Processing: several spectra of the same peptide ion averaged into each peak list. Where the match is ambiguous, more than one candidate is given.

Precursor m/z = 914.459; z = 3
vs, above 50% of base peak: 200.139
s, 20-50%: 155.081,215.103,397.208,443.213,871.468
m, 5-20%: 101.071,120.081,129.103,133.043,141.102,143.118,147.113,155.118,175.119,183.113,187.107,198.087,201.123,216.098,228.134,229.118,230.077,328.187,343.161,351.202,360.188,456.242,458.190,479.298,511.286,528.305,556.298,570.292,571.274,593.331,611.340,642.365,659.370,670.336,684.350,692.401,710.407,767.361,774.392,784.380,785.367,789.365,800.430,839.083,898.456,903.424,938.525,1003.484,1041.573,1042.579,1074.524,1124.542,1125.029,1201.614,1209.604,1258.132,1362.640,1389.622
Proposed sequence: NIPGLELTVLDSQC[+57.0215]C[+57.0215]GIAGTYGFKK
Confidence in the match: 0.90
PTMs: carbamidomethylation on C14 and carbamidomethylation on C15; Elemental formula: C120H193N31O38S2; Calculated monoisotopic mass: 2740.3564 Da; Share of listed intensity explained: 38%; Backbone bonds with an ion: 8 of 24; Source protein: Anaerobic glycerol-3-phosphate dehydrogenase subunit C (glpC, P0A996); Protein positions: 316-340; Organism: Escherichia coli
Fragment annotation:
y1 147.113
y4 479.298
y5 642.365
y7 800.430
y8 871.468
y10 1041.573
y11 1201.614
b2 228.134
y1-18 129.103
a2 200.139
int(VLD) 328.187
int(PGLE) 397.208
int(PGLELT) 611.340
imm. Q 101.071
imm. F 120.081
imm. C(cam) 133.043
y10 M+1 1042.579

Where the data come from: The sample was taken from Escherichia coli. The experiment used HCD for fragmentation.